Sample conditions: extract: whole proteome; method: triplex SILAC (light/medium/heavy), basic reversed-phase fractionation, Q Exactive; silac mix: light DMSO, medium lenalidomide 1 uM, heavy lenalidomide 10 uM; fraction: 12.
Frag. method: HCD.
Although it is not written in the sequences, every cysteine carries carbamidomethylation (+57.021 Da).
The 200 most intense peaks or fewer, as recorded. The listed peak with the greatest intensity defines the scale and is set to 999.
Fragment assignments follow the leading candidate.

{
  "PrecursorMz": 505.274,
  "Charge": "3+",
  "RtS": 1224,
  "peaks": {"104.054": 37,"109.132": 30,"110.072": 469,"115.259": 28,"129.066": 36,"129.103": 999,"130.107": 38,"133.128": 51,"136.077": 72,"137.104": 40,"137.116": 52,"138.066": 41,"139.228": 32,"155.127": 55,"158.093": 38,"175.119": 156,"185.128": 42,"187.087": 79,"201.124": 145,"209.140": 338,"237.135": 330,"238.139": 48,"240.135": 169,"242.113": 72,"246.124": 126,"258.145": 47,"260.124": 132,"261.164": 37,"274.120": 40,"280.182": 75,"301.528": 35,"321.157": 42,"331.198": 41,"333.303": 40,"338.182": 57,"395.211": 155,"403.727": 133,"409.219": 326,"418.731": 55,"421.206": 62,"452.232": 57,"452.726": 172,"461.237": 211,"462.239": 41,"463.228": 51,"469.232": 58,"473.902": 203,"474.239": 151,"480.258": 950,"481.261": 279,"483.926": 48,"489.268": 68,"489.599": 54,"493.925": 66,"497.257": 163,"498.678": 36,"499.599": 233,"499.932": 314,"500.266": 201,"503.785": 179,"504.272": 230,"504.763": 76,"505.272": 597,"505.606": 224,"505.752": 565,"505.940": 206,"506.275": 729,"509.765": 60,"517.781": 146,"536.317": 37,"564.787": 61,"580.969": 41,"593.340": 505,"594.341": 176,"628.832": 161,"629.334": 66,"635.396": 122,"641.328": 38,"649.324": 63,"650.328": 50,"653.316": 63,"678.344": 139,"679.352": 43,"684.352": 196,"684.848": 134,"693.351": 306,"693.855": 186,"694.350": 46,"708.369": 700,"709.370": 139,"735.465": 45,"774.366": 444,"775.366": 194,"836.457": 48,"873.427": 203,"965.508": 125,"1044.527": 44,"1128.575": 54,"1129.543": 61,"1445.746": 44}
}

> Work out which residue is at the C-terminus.
R, arginine.

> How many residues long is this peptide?
It has 12 residues.

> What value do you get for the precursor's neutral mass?
It comes to 1512.800 Da, via (m/z − 1.00728) × 3.

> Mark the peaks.
y1 at 175.119 | y2 at 338.182 | y3 at 409.219 | y4 at 480.258 | y5 at 593.340 | y6 at 708.369 | y7 at 836.457 | y7 2+ at 418.731 | y8 at 965.508 | y9 at 1128.575 | y9 2+ at 564.787 | y10 2+ at 628.832 | y11 2+ at 693.351 | b2 at 258.145 | b5 at 678.344 | b6 2+ at 403.727 | b7 2+ at 461.237 | b8 2+ at 517.781 | y1-NH3 at 158.093 | y2-NH3 at 321.157 | y4-NH3 at 463.228 | y11-H2O 2+ at 684.352 | b2-H2O at 240.135 | b6-NH3 2+ at 395.211 | b7-H2O 2+ at 452.232 | b7-NH3 2+ at 452.726 | parent-NH3 3+ at 499.599 | parent 3+ at 505.272 | internal-IA at 185.128 | internal-EKY at 421.206 | Y immonium at 136.077 | y4 isotope at 481.261 | parent-NH3 3+ isotope at 499.932 | parent-NH3 3+ 2nd isotope at 500.266 | parent 3+ isotope at 505.606 | parent 3+ 2nd isotope at 505.940 | y5 isotope at 594.341 | y10 2+ isotope at 629.334 | b5 isotope at 679.352 | y11-H2O 2+ isotope at 684.848 | y11 2+ isotope at 693.855 | y6 isotope at 709.370

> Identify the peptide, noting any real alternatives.
1) KEKYEKDIAAYR 99%

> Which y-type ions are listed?
y1, y2, y3, y4, y5, y6, y7, y8, y9, y10 and y11.

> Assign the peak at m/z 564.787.
The annotation at m/z 564.787 is y9 2+, which stands for the last 9 residues (YEKDIAAYR), charge 2+.

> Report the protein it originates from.
High mobility group protein B1 (HMGB1, P09429), residues 152 to 163; it is shared, with other genes numbering 1.

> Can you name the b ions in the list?
b2, b5, b6, b7 and b8.